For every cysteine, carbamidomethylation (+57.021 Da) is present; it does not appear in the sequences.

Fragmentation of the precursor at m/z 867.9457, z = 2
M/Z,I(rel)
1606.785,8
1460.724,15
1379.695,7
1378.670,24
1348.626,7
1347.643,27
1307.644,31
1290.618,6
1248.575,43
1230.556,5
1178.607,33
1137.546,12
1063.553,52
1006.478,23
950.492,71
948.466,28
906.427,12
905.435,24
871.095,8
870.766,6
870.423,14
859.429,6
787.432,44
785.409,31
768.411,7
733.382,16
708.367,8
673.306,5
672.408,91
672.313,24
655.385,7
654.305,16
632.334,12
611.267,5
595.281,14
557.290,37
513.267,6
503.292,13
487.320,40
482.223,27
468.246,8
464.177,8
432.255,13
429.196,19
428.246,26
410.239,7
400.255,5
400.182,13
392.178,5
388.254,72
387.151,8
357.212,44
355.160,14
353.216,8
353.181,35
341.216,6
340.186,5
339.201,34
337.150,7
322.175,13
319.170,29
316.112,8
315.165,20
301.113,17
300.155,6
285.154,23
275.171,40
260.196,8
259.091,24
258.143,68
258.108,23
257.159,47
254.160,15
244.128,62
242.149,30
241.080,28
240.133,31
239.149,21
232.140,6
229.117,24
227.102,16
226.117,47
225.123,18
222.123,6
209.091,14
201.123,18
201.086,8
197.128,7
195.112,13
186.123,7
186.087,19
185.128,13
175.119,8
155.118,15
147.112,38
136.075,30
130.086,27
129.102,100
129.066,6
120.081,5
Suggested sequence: KDLAEDLYDGQVLQK (99%)
Mass error: -3.9 ppm
Share of listed intensity explained: 68%
Protein's organism: Homo sapiens
Neutral mass: 1733.877 Da
Stretches of unproven order: G10-Q11
Fragment assignments:
129.102,y1-H2O+
130.086,y1-NH3+
136.075,Imm-Y
147.112,y1+
185.128,int. LA
186.087,int. GQ
201.086,int. AE
201.123,int. DL-CO
226.117,b2-H2O+
227.102,b2-NH3+
229.117,int. DL
242.149,int. LQ
244.128,b2+
257.159,y2-H2O+
258.143,y2-NH3+
275.171,y2+
285.154,int. GQV
300.155,int. DLA
301.113,int. DGQ
316.112,int. AED
339.201,b3-H2O+
340.186,b3-NH3+
341.216,int. QVL
357.212,b3+
388.254,y3+
392.178,int. DLY
400.182,int. DGQV
400.255,a4+
410.239,b4-H2O+
428.246,b4+
429.196,int. DLAE
464.177,int. YDGQ
487.320,y4+
557.290,b5+
654.305,b6-H2O+
655.385,y6-NH3+
672.313,b6+
672.408,y6+
785.409,b7+
787.432,y7+
859.429,precursor-NH3++
948.466,b8+
950.492,y8+
1178.607,y10+
1230.556,b11-H2O+
1248.575,b11+
1290.618,y11-NH3+
1307.644,y11+
1347.643,b12+
1378.670,y12+
1460.724,b13+
1606.785,y14+

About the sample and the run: Sample: Homo sapiens. MS/MS fragmentation: HCD.